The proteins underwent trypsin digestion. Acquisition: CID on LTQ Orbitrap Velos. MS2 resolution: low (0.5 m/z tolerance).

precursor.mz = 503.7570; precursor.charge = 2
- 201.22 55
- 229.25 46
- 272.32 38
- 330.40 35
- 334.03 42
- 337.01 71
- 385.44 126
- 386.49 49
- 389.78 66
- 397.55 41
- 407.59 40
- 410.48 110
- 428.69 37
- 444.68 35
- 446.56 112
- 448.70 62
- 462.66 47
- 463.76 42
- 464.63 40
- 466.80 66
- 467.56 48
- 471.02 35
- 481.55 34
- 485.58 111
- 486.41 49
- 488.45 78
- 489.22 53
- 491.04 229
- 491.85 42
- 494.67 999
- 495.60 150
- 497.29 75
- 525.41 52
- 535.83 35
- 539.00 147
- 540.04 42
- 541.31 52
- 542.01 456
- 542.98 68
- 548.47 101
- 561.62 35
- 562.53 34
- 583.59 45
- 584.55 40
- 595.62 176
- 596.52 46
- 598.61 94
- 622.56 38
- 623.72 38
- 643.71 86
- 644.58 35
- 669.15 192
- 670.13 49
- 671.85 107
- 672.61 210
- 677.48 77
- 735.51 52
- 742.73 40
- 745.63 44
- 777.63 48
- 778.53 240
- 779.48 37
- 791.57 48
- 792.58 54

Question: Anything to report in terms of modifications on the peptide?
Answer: Yes; a heavy SILAC label on R8.

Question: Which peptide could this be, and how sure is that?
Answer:
1) DLTEYLSR[+10.0083] (confidence 0.98)

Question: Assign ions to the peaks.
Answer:
- 272.32: y2
- 385.44: y3
- 548.47: y4
- 677.48: y5
- 778.53: y6
- 446.56: y7^2+
- 229.25: b2
- 735.51: b6
- 201.22: a2
- 494.67: p-18^2+
- 779.48: y6 iso1